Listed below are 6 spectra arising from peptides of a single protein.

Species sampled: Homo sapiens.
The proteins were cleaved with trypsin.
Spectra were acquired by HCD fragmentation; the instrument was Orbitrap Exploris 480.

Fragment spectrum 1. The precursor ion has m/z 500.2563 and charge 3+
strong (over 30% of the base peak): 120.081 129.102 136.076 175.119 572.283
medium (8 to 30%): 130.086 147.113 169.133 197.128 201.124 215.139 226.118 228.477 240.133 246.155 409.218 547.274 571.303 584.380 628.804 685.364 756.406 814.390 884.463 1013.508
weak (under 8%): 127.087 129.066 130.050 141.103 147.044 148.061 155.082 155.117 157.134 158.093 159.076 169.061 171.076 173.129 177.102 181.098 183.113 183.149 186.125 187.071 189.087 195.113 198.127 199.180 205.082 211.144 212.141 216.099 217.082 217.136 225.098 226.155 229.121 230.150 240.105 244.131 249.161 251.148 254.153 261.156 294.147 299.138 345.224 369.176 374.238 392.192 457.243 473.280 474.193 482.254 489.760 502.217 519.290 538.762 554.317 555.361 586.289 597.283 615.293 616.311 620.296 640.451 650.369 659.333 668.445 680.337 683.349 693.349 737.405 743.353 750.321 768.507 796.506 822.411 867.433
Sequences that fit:
* LDEKEQALYYAR (confidence 99%)
Fragment annotation: y1 at 175.119, y2 at 246.155, y3 at 409.218, y4 at 572.283, y5 at 685.364, y6 at 756.406, y7 at 884.463, y8 at 1013.508, y9(2+) at 571.303, y11(2+) at 693.349, b2 at 229.121, b5 at 615.293, b6 at 743.353, b7 at 814.390, y1-17 at 158.093, y3-17 at 392.192, y7-17 at 867.433, b5-18 at 597.283, a2 at 201.124, int. KEQA at 457.243, int. DEKE at 502.217, imm Y at 136.076

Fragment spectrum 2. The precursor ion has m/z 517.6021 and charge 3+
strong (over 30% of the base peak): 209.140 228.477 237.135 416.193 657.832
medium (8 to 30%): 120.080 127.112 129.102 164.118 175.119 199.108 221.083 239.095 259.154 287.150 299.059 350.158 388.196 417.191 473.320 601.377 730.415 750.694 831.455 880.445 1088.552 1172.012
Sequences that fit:
* HVPEGAETEQGLKR (confidence 99%)
Fragment annotation: y1 at 175.119, y4 at 473.320, y5 at 601.377, y6 at 730.415, y7 at 831.455, y10 at 1088.552, y12(2+) at 657.832, b2 at 237.135, a2 at 209.140

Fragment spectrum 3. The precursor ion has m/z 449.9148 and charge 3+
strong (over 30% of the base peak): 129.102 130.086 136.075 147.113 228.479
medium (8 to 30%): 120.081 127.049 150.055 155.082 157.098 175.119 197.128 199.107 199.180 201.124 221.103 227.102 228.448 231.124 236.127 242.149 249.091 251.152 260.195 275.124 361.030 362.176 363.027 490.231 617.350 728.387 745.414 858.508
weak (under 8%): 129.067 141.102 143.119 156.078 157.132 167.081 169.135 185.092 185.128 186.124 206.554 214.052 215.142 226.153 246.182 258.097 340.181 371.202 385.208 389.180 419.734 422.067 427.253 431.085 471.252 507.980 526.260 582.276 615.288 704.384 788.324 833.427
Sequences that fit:
* TM(+15.99)IQLQNDKLK (confidence 99%)
Fragment annotation: y1 at 147.113, y2 at 260.195, y5 at 617.350, y6 at 745.414, y7 at 858.508, b2 at 249.091, b3 at 362.176, b4 at 490.231, y1-18 at 129.102, y1-17 at 130.086, y6-17 at 728.387, b2-64 at 185.092, int. NDKL at 471.252

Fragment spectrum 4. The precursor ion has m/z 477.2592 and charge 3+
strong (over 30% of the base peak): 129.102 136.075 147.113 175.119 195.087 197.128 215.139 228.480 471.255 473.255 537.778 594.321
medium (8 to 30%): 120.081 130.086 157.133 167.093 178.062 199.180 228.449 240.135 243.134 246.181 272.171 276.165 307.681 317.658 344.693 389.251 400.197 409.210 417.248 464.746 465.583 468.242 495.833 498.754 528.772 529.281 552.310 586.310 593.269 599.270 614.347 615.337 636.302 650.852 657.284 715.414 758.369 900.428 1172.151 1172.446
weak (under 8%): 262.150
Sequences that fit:
* ELIEKERDLER (confidence 99%)
Fragment annotation: y1 at 175.119, y3 at 417.248, y5(2+) at 344.693, y6(2+) at 409.210, y7(2+) at 473.255, y8(2+) at 537.778, y9(2+) at 594.321, y10(2+) at 650.852, b2 at 243.134, y7-17(2+) at 464.746, y8-18(2+) at 528.772, b8-17(2+) at 498.754, a2 at 215.139, prec-18(3+) at 471.255

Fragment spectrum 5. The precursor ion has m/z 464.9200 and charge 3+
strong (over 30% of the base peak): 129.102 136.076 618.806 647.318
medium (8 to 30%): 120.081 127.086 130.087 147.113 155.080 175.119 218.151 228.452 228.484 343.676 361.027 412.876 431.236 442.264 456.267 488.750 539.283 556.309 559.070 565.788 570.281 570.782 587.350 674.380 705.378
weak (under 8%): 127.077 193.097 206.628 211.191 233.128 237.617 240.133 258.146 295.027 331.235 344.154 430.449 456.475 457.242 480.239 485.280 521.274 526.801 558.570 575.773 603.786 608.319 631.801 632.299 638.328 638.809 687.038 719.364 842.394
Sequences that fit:
* KEAINYSQQLAK (confidence 99%)
Fragment annotation: y1 at 147.113, y2 at 218.151, y3 at 331.235, y5 at 587.350, y6 at 674.380, b2 at 258.146, b4 at 442.264, b5 at 556.309, b6 at 719.364, y1-18 at 129.102, y1-17 at 130.087, b2-18 at 240.133, b5-17 at 539.283, int. SQQ at 344.154, int. SQQL at 457.242, imm Y at 136.076

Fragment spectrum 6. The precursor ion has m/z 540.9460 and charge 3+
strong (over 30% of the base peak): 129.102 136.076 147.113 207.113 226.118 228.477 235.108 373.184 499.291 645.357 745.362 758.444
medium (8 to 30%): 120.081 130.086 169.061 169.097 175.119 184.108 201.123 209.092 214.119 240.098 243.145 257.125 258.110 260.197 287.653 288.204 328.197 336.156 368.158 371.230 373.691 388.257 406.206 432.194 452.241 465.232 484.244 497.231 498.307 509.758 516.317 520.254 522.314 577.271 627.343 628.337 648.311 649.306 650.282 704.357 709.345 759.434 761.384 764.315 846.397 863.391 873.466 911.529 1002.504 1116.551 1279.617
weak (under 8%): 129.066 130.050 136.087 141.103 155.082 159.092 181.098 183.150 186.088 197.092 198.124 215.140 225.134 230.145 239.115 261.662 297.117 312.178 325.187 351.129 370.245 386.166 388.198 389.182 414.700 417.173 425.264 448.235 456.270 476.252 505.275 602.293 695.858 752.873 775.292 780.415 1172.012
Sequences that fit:
* VNKYNEDLEQQIK (confidence 99%)
Fragment annotation: y1 at 147.113, y2 at 260.197, y3 at 388.257, y4 at 516.317, y5 at 645.357, y6 at 758.444, y7 at 873.466, y8 at 1002.504, y9 at 1116.551, y10 at 1279.617, y11(2+) at 704.357, y12(2+) at 761.384, b2 at 214.119, b4 at 505.275, b7 at 863.391, b7(2+) at 432.194, y1-18 at 129.102, y1-17 at 130.086, y3-18 at 370.245, y3-17 at 371.230, y4-18 at 498.307, y4-17 at 499.291, y5-18 at 627.343, y5-17 at 628.337, y11-17(2+) at 695.858, y12-17(2+) at 752.873, b2-17 at 197.092, b3-17 at 325.187, b5-17 at 602.293, int. EQQ-18 at 368.158, int. EQQ at 386.166, int. NKY at 406.206, int. NKYN at 520.254, imm Y at 136.076

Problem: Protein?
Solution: Centrosomal protein of 290 kDa (CEP290, O15078).